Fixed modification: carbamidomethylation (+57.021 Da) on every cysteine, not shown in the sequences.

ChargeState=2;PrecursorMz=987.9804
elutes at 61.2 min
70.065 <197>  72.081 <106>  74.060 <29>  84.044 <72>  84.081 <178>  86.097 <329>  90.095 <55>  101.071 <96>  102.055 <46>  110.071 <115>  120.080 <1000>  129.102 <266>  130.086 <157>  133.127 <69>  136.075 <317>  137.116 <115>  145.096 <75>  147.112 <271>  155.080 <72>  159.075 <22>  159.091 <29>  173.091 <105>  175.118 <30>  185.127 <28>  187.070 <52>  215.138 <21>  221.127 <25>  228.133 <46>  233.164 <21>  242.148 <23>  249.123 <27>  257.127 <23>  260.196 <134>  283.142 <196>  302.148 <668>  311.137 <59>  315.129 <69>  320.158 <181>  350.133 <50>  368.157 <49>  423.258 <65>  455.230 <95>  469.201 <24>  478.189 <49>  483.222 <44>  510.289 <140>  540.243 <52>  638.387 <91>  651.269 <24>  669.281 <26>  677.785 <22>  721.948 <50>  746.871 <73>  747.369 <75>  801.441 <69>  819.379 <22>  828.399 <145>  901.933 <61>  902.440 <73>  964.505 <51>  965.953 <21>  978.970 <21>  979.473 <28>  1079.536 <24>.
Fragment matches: 120.080 (immonium F), 302.148 (b3-H2O), 86.097 (immonium L/I), 136.075 (immonium Y), 147.112 (y1), 129.102 (y1-H2O), 283.142 (internal FY-CO), 320.158 (b3), 84.081 (immonium K-NH3), 130.086 (y1-NH3), 828.399 (y13++), 510.289 (y4), 260.196 (y2), 72.081 (immonium V), 173.091 (b2), 101.071 (immonium Q), 455.230 (a4), 638.387 (y5), 747.369 (y12++ 13C), 145.096 (a2), 902.440 (y14++ 13C), 746.871 (y12++), 84.044 (immonium E-H2O), 155.080 (b2-H2O), 801.441 (y6), 315.129 (internal GEQ), 423.258 (y3), 901.933 (y14++), 311.137 (internal FY), 187.070 (internal GE), 540.243 (b5), 964.505 (y7), 350.133 (internal YGE), 368.157 (internal FYG), 478.189 (internal YGEQ), 102.055 (immonium E), 228.133 (internal QV), 483.222 (b4), 74.060 (immonium T), 979.473 (precursor-NH3++), 249.123 (internal TF), 669.281 (b6), 221.127 (internal TF-CO), 1079.536 (y8), 651.269 (b6-H2O), 159.075 (internal GE-CO), 978.970 (precursor-H2O++)
Possible peptides:
1. ATFYGEQVDYYKSYIK: confident, 99%
Modifications: none
Molecular formula: C94H131N19O28
Calculated monoisotopic mass: 1973.9411 Da
Intensity explained: 87%

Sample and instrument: Sample from Homo sapiens. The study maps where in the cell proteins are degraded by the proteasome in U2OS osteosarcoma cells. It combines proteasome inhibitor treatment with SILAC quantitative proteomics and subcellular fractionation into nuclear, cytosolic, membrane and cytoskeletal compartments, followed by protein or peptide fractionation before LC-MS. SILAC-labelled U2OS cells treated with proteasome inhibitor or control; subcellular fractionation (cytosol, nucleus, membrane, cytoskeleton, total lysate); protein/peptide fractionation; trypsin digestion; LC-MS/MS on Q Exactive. Digestion of the proteins employed trypsin. Fragmentation was carried out by HCD.